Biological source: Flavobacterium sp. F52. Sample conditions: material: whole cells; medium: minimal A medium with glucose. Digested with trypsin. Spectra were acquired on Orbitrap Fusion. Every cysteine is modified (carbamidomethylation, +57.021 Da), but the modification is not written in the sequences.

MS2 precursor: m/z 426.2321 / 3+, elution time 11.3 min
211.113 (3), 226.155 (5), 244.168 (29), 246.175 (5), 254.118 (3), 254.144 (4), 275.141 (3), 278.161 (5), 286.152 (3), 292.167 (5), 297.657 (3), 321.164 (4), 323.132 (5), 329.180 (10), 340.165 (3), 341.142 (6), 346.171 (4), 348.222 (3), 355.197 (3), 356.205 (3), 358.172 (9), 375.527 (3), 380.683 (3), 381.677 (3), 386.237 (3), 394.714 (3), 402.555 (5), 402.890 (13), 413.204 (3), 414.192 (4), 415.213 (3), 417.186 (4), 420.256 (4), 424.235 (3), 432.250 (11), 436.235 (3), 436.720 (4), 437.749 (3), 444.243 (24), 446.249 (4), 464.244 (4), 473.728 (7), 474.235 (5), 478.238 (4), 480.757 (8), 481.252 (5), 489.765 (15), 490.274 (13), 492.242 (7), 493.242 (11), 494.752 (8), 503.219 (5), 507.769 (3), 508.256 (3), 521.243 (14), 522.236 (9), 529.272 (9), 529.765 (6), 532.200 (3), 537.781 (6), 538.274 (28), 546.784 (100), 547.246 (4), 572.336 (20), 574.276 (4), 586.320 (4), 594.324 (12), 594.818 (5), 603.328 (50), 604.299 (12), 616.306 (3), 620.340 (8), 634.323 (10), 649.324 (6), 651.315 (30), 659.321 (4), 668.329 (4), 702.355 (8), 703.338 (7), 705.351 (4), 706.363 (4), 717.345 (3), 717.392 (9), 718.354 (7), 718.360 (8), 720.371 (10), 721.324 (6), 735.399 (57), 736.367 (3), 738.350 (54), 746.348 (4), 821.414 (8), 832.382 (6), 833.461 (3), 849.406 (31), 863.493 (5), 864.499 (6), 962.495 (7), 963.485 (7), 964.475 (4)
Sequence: ALNDKYKAEPK, probability 99%
Chemical formula: C57H93N15O18 | Calculated monoisotopic mass: 1275.6823 Da | Backbone bonds with an ion: 7 of 10 | Precursor neutral mass: 1275.674 Da | Order taken from the database: A8-K11
Fragment ions: 546.784 = y9 2+, 735.399 = y6, 603.328 = y10 2+, 538.274 = y9-NH3 2+, 444.243 = y4, 572.336 = y5, 489.765 = y8 2+, 594.324 = y10-H2O 2+, 432.250 = y7 2+, 329.180 = int. KAE, 358.172 = int. NDK, 717.392 = y6-H2O, 480.757 = y8-H2O 2+, 492.242 = int. YKAE, 537.781 = y9-H2O 2+, 226.155 = y2-H2O, 402.555 = y10 3+, 481.252 = y8-NH3 2+, 594.818 = y10-NH3 2+, 863.493 = y7, 278.161 = y5-NH3 2+, 420.256 = int. KYK, 705.351 = b6, 414.192 = b4, 355.197 = y3-H2O, 508.256 = b9-H2O 2+